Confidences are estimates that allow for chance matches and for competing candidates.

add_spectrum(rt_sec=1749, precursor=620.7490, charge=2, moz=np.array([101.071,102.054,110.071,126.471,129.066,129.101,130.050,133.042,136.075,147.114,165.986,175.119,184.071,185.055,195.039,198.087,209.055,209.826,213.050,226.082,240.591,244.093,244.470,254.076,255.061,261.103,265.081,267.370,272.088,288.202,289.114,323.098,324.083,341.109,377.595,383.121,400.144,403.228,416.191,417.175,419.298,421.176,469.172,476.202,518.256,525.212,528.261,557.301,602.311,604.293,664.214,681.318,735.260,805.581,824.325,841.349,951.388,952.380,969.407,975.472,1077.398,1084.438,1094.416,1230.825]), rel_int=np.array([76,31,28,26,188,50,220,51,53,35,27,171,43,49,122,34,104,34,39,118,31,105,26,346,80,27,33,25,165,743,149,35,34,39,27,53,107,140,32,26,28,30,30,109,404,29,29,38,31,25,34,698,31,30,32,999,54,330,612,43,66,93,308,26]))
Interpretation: [+42.0106]-NDQC[+57.0215]YDDIR (0.99)
PTMs: acetylation on the N-terminus and carbamidomethylation on C4; Protein: Coronin-1C (CORO1C, Q9ULV4); Protein's organism: Homo sapiens
Interpreted peaks:
y1 +R: 175.12
y2 +I: 288.20
y3 +D: 403.23
y4 +D: 518.26
y5 +Y: 681.32
y6 +C[+57.0215]: 841.35
y6^2+: 421.18
y7 +Q: 969.41
y8 +D: 1084.44
b2 +[+42.0106]-ND: 272.09
b3 +Q: 400.14
y6-NH3: 824.33
y7-H2O: 951.39
y7-NH3: 952.38
y7-H2O^2+: 476.20
b2-H2O: 254.08
b2-NH3: 255.06
b3-NH3: 383.12
a1: 129.07
a2: 244.09
Q immonium: 101.07
C(cam) immonium: 133.04
Y immonium: 136.08

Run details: The sample originates from Homo sapiens. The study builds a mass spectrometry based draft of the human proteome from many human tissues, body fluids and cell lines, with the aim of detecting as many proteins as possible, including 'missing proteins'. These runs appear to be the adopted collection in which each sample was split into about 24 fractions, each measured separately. Digestion of the proteins employed trypsin. Note that fragmentation was by HCD.